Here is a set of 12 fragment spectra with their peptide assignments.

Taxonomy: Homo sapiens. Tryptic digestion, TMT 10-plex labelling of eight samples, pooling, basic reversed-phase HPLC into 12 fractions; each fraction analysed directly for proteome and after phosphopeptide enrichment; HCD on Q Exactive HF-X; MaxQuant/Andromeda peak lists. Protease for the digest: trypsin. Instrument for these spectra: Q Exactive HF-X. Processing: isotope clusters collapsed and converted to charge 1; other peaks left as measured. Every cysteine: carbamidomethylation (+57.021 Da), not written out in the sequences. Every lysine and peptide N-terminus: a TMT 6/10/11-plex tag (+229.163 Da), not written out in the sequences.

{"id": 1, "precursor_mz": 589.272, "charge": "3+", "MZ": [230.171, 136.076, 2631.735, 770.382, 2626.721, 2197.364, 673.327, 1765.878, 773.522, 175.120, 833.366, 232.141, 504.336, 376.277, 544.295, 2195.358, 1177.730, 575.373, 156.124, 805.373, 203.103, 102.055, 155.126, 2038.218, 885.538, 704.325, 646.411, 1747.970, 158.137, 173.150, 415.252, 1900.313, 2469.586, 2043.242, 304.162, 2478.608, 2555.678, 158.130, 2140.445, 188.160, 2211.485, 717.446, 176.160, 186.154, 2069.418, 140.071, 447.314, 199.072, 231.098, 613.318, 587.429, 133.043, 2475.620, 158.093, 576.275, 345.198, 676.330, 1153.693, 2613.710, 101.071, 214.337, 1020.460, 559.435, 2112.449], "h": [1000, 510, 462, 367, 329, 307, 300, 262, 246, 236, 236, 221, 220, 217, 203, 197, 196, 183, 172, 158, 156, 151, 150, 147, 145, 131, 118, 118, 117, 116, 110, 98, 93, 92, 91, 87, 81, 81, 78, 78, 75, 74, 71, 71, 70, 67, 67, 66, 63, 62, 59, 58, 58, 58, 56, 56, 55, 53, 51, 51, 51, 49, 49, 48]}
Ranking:
1. GQECEYPPTQDGR [0.99]
Modifications: only the fixed ones
Calculated monoisotopic mass: 1764.7940 Da
Explained intensity: 40%
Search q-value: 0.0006
Protein: Methionine aminopeptidase 2 (METAP2, P50579)
Fragment matches: 230.17 (intact tag), 136.08 (imm Y), 770.38 (y7), 673.33 (y6), 175.12 (y1), 833.37 (b5), 232.14 (y2), 544.30 (b3), 805.37 (a5), 102.06 (imm E), 704.33 (b4), 415.25 (b2), 133.04 (imm C(cam)), 158.09 (y1-NH3), 576.28 (y5), 676.33 (a4), 101.07 (imm Q)

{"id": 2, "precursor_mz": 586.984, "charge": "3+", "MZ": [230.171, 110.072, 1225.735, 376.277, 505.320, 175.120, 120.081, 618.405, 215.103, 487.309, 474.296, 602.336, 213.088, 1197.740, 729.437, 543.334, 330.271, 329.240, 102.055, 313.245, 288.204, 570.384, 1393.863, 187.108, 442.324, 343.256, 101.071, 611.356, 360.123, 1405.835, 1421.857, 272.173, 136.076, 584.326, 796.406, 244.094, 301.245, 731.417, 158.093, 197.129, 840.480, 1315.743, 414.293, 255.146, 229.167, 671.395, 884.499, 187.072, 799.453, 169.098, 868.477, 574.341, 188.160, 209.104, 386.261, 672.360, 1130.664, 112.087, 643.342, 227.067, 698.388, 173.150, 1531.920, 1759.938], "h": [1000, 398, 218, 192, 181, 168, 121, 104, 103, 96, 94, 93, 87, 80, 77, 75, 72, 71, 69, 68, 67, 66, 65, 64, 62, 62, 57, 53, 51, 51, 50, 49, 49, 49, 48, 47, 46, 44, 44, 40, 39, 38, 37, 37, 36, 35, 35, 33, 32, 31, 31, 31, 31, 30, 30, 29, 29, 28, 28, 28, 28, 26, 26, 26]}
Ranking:
1. LMHSSSLTNSSIPR [0.90]
Modifications: only the fixed ones
Calculated monoisotopic mass: 1757.9297 Da
Explained intensity: 38%
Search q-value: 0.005
Protein: 3',5'-cyclic-AMP phosphodiesterase 4D (PDE4D, Q08499)
Fragment matches: 230.17 (intact tag), 110.07 (imm H), 175.12 (y1), 474.30 (b2), 343.26 (b1), 611.36 (b3), 272.17 (y2), 158.09 (y1-NH3), 255.15 (y2-NH3), 112.09 (imm R-NH3), 698.39 (b4)

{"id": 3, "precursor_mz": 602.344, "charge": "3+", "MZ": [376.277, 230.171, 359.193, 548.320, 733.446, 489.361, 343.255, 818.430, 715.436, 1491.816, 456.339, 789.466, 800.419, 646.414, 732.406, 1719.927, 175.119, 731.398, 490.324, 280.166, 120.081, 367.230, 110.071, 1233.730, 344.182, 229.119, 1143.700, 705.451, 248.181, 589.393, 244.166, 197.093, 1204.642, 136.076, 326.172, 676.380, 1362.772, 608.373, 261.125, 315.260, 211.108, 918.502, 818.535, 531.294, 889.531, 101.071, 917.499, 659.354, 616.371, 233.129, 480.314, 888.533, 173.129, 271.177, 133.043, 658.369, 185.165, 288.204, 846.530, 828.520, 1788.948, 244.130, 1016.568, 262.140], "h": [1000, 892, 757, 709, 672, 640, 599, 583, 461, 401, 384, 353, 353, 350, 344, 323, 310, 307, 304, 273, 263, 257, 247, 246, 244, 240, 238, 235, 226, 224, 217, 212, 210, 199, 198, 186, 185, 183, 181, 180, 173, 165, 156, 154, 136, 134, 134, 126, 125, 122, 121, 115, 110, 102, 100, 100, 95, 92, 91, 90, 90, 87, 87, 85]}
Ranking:
1. LLCDSVVLQPYLR [0.99]
Modifications: only the fixed ones
Calculated monoisotopic mass: 1804.0120 Da
Explained intensity: 36%
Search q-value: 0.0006
Protein: E3 ubiquitin-protein ligase UBR5 (UBR5, O95071)
Fragment matches: 230.17 (intact tag), 548.32 (y4), 343.26 (b1), 818.43 (b5), 456.34 (b2), 789.47 (y6), 800.42 (b5-H2O), 175.12 (y1), 731.40 (b4), 136.08 (imm Y), 676.38 (y5), 315.26 (a1), 531.29 (y4-NH3), 101.07 (imm Q), 917.50 (b6), 659.35 (y5-NH3), 616.37 (b3), 888.53 (y7), 271.18 (y2-NH3), 133.04 (imm C(cam)), 288.20 (y2), 1016.57 (b7)

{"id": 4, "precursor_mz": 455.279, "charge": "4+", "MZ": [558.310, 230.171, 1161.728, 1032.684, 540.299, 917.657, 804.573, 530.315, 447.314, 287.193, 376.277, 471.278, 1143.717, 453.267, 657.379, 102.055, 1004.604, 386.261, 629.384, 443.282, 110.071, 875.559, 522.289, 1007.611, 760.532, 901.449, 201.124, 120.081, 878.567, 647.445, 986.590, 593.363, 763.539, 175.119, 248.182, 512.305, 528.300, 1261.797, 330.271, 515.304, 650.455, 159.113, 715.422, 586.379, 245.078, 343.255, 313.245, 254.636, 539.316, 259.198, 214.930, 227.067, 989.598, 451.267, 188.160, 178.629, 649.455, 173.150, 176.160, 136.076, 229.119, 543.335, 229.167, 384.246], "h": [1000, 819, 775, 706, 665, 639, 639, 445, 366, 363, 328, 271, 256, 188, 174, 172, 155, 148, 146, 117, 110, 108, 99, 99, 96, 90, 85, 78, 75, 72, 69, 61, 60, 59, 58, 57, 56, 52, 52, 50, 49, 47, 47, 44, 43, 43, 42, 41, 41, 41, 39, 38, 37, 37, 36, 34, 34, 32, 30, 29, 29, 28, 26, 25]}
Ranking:
1. GPSSVEDIKAK [0.99]
Modifications: only the fixed ones
Calculated monoisotopic mass: 1817.0867 Da
Explained intensity: 79%
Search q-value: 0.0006
Protein: Nucleophosmin (NPM1, P06748)
Fragment matches: 558.31 (b4), 230.17 (intact tag), 1161.73 (y6), 1032.68 (y5), 540.30 (b4-H2O), 917.66 (y4), 804.57 (y3), 530.32 (a4), 447.31 (y2), 287.19 (b1), 376.28 (y1), 471.28 (b3), 1143.72 (y6-H2O), 453.27 (b3-H2O), 657.38 (b5), 102.06 (imm E), 629.38 (a5), 443.28 (a3), 901.45 (b7), 201.12 (int(VE-CO)), 715.42 (int(EDIK)), 586.38 (int(DIK)), 245.08 (int(ED)), 259.20 (a1), 227.07 (int(ED-H2O)), 229.12 (int(VE)), 384.25 (b2)

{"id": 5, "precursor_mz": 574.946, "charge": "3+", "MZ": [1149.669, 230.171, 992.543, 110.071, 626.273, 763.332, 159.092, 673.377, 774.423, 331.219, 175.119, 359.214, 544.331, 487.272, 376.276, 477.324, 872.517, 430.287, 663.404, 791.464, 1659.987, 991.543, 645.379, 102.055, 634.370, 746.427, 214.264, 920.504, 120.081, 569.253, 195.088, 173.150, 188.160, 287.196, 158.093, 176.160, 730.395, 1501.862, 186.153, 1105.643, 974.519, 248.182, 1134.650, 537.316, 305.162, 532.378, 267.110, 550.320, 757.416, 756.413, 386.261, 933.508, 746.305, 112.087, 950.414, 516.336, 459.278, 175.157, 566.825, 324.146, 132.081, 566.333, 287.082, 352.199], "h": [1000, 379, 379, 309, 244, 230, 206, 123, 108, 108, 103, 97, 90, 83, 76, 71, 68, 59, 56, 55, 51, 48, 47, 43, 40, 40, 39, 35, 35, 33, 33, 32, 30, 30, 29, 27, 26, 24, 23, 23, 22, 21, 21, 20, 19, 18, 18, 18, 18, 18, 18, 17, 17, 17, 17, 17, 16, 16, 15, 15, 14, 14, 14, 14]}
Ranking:
1. TVNETWHGSCFR [0.99]
Modifications: only the fixed ones
Calculated monoisotopic mass: 1721.8147 Da
Explained intensity: 46%
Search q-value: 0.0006
Protein: LIM domain kinase 2 (LIMK2, P53671)
Fragment matches: 230.17 (intact tag), 110.07 (imm H), 626.27 (y5), 763.33 (y6), 159.09 (imm W), 673.38 (b4), 774.42 (b5), 331.22 (b1), 175.12 (y1), 544.33 (b3), 430.29 (b2), 645.38 (a4), 102.06 (imm E), 746.43 (a5), 120.08 (imm F), 569.25 (y4), 158.09 (y1-NH3), 305.16 (y2-NH3), 756.41 (b5-H2O), 746.31 (y6-NH3), 112.09 (imm R-NH3), 516.34 (a3)

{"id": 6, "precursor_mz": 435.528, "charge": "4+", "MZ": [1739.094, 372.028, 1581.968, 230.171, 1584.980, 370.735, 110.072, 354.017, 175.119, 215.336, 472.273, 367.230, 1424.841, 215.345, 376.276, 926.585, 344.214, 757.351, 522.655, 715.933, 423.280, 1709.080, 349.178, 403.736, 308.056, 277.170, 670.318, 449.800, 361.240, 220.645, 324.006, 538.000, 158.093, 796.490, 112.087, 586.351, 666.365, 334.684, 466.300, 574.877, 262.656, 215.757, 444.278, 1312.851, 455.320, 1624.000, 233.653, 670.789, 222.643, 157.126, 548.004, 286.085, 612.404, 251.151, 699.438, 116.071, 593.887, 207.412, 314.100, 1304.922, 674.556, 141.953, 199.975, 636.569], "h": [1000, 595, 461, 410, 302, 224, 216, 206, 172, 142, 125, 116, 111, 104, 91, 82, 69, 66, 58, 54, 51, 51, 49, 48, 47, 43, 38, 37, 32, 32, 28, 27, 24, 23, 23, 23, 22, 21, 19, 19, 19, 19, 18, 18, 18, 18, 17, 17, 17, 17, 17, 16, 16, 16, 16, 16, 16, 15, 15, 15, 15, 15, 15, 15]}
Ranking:
1. NQPKPSPKR [0.90]
Modifications: only the fixed ones
Calculated monoisotopic mass: 1738.0822 Da
Explained intensity: 36%
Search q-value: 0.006
Protein: Alpha-2-macroglobulin receptor-associated protein (LRPAP1, P30533)
Fragment matches: 1739.09 (precursor), 230.17 (intact tag), 175.12 (y1), 472.27 (b2), 926.59 (b4), 344.21 (b1), 423.28 (y7^3), 158.09 (y1-NH3), 796.49 (y5-NH3), 112.09 (imm R-NH3), 444.28 (a2), 612.40 (y3-NH3), 699.44 (y4-NH3)

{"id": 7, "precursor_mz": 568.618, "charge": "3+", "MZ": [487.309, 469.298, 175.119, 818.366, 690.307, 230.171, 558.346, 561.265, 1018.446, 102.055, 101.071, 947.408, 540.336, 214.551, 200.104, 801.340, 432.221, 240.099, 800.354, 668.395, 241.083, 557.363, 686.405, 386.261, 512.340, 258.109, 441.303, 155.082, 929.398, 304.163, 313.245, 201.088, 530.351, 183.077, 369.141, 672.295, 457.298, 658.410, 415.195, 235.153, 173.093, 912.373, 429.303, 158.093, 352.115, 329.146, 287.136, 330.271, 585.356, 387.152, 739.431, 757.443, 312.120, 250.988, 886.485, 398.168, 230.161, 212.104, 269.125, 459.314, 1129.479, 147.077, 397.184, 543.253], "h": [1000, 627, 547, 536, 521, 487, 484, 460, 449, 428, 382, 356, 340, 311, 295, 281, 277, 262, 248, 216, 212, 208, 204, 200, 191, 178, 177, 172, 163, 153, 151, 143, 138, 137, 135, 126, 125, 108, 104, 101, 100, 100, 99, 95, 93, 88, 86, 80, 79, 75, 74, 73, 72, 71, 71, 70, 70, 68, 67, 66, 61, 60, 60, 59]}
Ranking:
1. DLLDNQSQEEQR [0.85]
2. anything else [0.15]
Modifications: only the fixed ones
Calculated monoisotopic mass: 1702.8325 Da
Explained intensity: 22%
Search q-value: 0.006
Protein: Eukaryotic translation initiation factor 4 gamma 3 (EIF4G3, O43432)
Fragment matches: 175.12 (y1), 230.17 (intact tag), 561.27 (y4), 102.06 (imm E), 101.07 (imm Q), 432.22 (y3), 672.30 (y5-NH3), 415.20 (y3-NH3), 158.09 (y1-NH3), 543.25 (y4-H2O)

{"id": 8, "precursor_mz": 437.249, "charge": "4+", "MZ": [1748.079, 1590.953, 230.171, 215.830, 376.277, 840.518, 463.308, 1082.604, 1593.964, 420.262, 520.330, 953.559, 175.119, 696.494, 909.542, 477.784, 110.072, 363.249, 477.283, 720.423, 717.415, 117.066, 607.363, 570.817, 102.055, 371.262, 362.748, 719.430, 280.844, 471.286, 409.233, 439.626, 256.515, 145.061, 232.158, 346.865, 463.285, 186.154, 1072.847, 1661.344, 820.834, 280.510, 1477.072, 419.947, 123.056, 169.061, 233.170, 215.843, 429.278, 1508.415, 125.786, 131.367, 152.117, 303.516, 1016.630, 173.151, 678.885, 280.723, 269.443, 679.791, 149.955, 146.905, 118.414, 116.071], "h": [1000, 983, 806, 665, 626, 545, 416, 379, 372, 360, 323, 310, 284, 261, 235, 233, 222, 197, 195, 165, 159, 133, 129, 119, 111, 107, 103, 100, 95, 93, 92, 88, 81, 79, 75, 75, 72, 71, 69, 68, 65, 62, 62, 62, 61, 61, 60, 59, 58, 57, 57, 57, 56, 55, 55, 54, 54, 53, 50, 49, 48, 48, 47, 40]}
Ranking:
1. KHDNEGSGSK [0.99]
Modifications: only the fixed ones
Calculated monoisotopic mass: 1744.9676 Da
Explained intensity: 39%
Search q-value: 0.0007
Protein: X-ray repair cross-complementing protein 6 (XRCC6, P12956)
Fragment matches: 230.17 (intact tag), 376.28 (y1), 463.31 (y2), 1082.60 (b5), 420.26 (b3^2), 520.33 (y3), 953.56 (b4), 696.49 (a2), 477.78 (b4^2 13C), 110.07 (imm H), 477.28 (b4^2), 607.36 (y4), 102.06 (imm E), 362.75 (b2^2), 232.16 (y2^2), 280.51 (b3^3)

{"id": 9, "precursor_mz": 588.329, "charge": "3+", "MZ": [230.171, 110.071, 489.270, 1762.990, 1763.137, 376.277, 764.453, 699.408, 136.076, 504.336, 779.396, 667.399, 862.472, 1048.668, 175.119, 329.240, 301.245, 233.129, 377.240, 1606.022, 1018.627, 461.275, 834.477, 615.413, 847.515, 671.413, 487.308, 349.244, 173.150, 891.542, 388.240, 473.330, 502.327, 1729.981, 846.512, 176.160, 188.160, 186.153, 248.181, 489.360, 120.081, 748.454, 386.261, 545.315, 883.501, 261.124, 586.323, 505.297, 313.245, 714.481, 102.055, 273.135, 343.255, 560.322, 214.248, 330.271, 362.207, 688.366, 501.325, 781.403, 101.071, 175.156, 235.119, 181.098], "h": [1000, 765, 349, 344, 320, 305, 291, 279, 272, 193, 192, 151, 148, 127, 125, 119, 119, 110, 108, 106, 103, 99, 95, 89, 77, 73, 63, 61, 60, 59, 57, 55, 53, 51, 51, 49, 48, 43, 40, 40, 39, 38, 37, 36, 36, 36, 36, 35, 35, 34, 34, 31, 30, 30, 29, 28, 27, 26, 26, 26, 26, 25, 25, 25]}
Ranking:
1. CVPLYHPYQK [0.98]
Modifications: only the fixed ones
Calculated monoisotopic mass: 1761.9642 Da
Explained intensity: 58%
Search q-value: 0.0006
Protein: General transcription factor 3C polypeptide 4 (GTF3C4, Q9UKN8)
Fragment matches: 230.17 (intact tag), 110.07 (imm H), 489.27 (b2), 376.28 (y1), 764.45 (y4), 699.41 (b4), 136.08 (imm Y), 504.34 (y2), 667.40 (y3), 862.47 (b5), 233.13 (int(PY-CO)), 461.28 (a2), 834.48 (a5), 671.41 (a4), 487.31 (y2-NH3), 261.12 (int(PY)), 586.32 (b3), 362.21 (a1), 101.07 (imm Q), 235.12 (int(HP))

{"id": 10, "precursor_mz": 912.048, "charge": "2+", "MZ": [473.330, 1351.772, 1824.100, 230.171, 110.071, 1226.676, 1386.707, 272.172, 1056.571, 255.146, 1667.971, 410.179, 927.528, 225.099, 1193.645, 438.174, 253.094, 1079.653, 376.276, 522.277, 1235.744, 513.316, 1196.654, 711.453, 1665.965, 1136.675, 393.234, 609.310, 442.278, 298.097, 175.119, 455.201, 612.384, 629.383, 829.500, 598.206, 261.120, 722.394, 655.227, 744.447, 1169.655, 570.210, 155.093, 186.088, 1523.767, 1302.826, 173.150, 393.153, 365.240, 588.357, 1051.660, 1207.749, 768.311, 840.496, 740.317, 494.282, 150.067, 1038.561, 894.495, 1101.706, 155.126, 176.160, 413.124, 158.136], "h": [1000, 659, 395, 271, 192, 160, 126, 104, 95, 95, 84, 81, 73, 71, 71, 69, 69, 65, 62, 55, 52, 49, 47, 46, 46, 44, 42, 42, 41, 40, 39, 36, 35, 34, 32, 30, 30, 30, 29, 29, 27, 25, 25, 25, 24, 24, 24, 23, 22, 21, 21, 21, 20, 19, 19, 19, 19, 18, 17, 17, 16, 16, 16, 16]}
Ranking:
1. YESLKGVDPK [0.99]
Modifications: only the fixed ones
Calculated monoisotopic mass: 1822.0809 Da
Explained intensity: 36%
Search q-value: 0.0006
Protein: Large ribosomal subunit protein eL29 (RPL29, P47914)
Fragment matches: 473.33 (y2), 230.17 (intact tag), 1079.65 (b5), 376.28 (y1), 522.28 (b2), 1235.74 (b7), 1136.68 (b6), 393.23 (b1), 609.31 (b3), 629.38 (int(KGVD)), 722.39 (b4), 744.45 (y5), 365.24 (a1), 588.36 (y3), 1051.66 (a5), 1207.75 (a7), 494.28 (a2), 1101.71 (y6)

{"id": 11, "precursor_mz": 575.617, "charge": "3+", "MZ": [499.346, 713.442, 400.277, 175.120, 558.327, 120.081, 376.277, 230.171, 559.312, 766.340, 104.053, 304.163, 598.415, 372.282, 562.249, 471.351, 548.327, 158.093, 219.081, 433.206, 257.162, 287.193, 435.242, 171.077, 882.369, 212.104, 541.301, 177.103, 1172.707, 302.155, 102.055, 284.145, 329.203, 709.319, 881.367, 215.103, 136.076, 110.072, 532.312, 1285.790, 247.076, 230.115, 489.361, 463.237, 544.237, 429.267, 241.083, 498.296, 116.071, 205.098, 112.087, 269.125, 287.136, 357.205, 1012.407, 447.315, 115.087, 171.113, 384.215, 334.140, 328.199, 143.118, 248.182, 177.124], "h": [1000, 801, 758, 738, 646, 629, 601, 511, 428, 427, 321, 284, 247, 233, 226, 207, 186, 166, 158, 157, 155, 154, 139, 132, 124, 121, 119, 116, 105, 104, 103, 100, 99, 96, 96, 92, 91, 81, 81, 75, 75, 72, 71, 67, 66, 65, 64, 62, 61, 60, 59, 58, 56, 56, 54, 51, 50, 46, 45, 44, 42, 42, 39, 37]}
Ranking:
1. GLVVDMDGFEEER [0.99]
Modifications: only the fixed ones
Calculated monoisotopic mass: 1723.8290 Da
Explained intensity: 65%
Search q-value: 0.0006
Protein: Alanine--tRNA ligase, cytoplasmic (AARS1, P49588)
Fragment matches: 499.35 (b3), 713.44 (b5), 400.28 (b2), 175.12 (y1), 120.08 (imm F), 230.17 (intact tag), 766.34 (y6), 104.05 (imm M), 304.16 (y2), 598.42 (b4), 372.28 (a2), 562.25 (y4), 471.35 (a3), 158.09 (y1-NH3), 219.08 (int(DM-CO)), 433.21 (y3), 287.19 (b1), 177.10 (int(GF-CO)), 102.06 (imm E), 709.32 (y5), 881.37 (y7), 215.10 (int(VD)), 247.08 (int(DM)), 544.24 (y4-H2O), 205.10 (int(GF)), 112.09 (imm R-NH3), 287.14 (y2-NH3), 1012.41 (y8), 334.14 (int(GFE))

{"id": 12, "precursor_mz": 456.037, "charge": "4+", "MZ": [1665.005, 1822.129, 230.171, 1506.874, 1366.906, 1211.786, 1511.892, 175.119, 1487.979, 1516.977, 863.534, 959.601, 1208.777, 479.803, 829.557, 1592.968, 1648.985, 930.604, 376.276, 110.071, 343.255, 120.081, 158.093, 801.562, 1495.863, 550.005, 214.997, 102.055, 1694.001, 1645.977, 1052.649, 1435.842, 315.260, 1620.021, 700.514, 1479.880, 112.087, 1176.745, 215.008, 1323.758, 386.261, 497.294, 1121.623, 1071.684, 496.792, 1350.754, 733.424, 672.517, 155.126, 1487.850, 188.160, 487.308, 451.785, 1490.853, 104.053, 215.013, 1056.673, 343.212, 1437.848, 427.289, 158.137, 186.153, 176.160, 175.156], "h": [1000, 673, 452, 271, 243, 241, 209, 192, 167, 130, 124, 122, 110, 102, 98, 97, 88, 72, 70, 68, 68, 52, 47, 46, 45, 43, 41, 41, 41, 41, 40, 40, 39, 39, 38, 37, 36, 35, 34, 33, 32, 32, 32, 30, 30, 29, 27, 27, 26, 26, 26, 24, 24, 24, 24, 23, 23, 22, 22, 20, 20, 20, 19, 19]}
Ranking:
1. LKEEISKMR [0.99]
Modifications: only the fixed ones
Calculated monoisotopic mass: 1820.1162 Da
Explained intensity: 25%
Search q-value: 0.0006
Protein: Stress-70 protein, mitochondrial (HSPA9, P38646)
Fragment matches: 230.17 (intact tag), 175.12 (y1), 863.53 (y5), 479.80 (b4^2), 829.56 (b3), 343.26 (b1), 158.09 (y1-NH3), 801.56 (a3), 102.06 (imm E), 315.26 (a1), 700.51 (b2), 112.09 (imm R-NH3), 497.29 (y6^2 13C), 1121.62 (y7), 1071.68 (b5), 496.79 (y6^2), 733.42 (y4-NH3), 672.52 (a2), 451.79 (precursor-NH3^4), 104.05 (imm M)